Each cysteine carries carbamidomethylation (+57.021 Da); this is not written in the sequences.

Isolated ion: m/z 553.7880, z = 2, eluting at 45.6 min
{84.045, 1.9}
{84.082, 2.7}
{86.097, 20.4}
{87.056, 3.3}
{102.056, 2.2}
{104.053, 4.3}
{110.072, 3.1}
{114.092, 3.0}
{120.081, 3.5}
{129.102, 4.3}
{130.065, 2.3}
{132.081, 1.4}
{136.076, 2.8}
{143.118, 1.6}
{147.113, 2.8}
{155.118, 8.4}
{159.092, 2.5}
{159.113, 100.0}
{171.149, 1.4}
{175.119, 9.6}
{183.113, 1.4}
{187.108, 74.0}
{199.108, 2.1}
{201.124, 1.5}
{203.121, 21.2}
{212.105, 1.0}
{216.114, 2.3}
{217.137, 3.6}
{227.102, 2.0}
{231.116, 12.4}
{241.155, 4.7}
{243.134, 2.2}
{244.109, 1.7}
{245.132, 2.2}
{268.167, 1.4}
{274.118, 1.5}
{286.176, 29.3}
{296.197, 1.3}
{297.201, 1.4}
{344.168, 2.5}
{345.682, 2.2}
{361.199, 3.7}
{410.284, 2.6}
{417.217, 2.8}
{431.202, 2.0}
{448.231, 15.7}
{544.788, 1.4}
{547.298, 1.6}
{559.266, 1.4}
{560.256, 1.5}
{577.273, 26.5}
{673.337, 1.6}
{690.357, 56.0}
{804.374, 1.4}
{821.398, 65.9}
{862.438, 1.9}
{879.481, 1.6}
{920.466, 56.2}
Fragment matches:
84.045 → imm E-H2O
86.097 → imm L/I
102.056 → imm E
104.053 → imm M
159.092 → imm W
159.113 → a(2)
175.119 → y(1)
187.108 → b(2)
203.121 → internal VM-CO
217.137 → internal ML-CO
231.116 → internal VM
243.134 → internal LE
245.132 → internal ML
268.167 → b(3)-H2O
274.118 → internal SW
286.176 → b(3)
344.168 → y(2)-NH3
345.682 → y(5)++
361.199 → y(2)
417.217 → b(4)
431.202 → y(3)-NH3
448.231 → y(3)
559.266 → y(4)-H2O
577.273 → y(4)
673.337 → y(5)-NH3
690.357 → y(5)
804.374 → y(6)-NH3
821.398 → y(6)
920.466 → y(7)
Putative peptide: SVVMLESWR
Est. probability: 99%
Chemical formula: C49H79N13O14S
Monoisotopic mass: 1105.5590 Da
Precursor error: +2.2 ppm
Backbone bonds with an ion: 7 of 8
From protein: NADH-quinone oxidoreductase (nuoG, A0A6L9JWE0)
Protein's organism: Photorhabdus laumondii
Stretches of unproven order: S1-V2

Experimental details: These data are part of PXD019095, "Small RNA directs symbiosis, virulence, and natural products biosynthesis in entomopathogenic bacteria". Sample from Photorhabdus laumondii. Peptides were generated by digestion with trypsin. Data were collected on Q Exactive.